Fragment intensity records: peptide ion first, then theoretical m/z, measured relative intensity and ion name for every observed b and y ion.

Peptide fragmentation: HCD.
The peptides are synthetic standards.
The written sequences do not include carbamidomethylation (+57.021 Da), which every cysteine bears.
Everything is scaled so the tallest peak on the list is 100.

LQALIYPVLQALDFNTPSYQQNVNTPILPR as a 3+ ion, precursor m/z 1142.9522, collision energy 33
175.119 <30> = y1
242.150 <52> = b2
272.172 <74> = y2
313.187 <86> = b3
385.256 <38> = y3
426.271 <42> = b4
539.355 <15> = b5
595.393 <100> = y5
696.440 <24> = y6
702.419 <6> = b6
810.483 <54> = y7
813.934 <14> = y14^2
898.540 <6> = b8
909.552 <16> = y8
1023.595 <30> = y9
1151.653 <28> = y10
1265.158 <8> = y22^2
1279.712 <24> = y11
1442.775 <13> = y12
1444.751 <6> = y25^2
1529.807 <9> = y13
1626.860 <63> = y14

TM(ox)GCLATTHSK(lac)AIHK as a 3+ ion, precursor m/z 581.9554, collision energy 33
147.113 <56> = y1
249.090 <70> = b2
284.172 <86> = y2
306.112 <18> = b3
397.256 <9> = y3
446.754 <36> = y7^2
468.293 <15> = y4
497.277 <22> = y8^2
547.801 <56> = y9^2
583.320 <100> = y10^2
639.862 <69> = y11^2
668.409 <29> = y5
748.388 <44> = y13^2
755.441 <84> = y6
892.500 <55> = y7
993.548 <49> = y8
1094.595 <55> = y9
1165.632 <43> = y10
1278.716 <9> = y11

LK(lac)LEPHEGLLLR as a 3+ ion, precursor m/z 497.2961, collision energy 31
175.119 <15> = y1
257.689 <1> = y4^2
288.203 <3> = y2
314.207 <39> = b2
395.727 <6> = b6^2
401.287 <5> = y3
419.251 <37> = y7^2
427.292 <8> = b3
460.248 <4> = b7^2
467.777 <100> = y8^2
488.759 <3> = b8^2
514.371 <2> = y4
532.298 <4> = y9^2
545.301 <1> = b9^2
556.334 <4> = b4
571.393 <32> = y5
588.840 <15> = y10^2
601.843 <1> = b10^2
653.387 <2> = b5
688.898 <23> = y11^2
700.435 <40> = y6
790.446 <1> = b6
837.494 <8> = y7
934.547 <28> = y8
976.510 <1> = b8
1063.589 <4> = y9
1089.594 <1> = b9
1176.674 <1> = y10
1202.678 <1> = b10

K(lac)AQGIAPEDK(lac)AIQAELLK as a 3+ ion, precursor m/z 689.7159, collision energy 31
147.113 <100> = y1
187.144 <12> = y3^2
260.197 <34> = y2
272.160 <43> = b2
373.281 <27> = y3
400.219 <33> = b3
407.755 <11> = y7^2
457.241 <20> = b4
491.746 <5> = b9^2
502.324 <16> = y4
543.332 <6> = y9^2
570.325 <48> = b5
573.361 <37> = y5
627.322 <5> = b11^2
641.362 <80> = b6
701.419 <44> = y6
713.893 <39> = y12^2
738.414 <4> = b7
749.412 <13> = y13^2
783.412 <7> = b14^2
814.503 <53> = y7
834.464 <3> = y15^2
847.933 <2> = b15^2
867.457 <5> = b8
885.540 <45> = y8
904.475 <2> = b16^2
934.012 <1> = y17^2
982.484 <12> = b9
1085.656 <4> = y9
1182.600 <11> = b10
1200.683 <10> = y10
1253.637 <2> = b11
1329.726 <8> = y11
1366.721 <1> = b12
1426.779 <2> = y12
1807.944 <1> = b16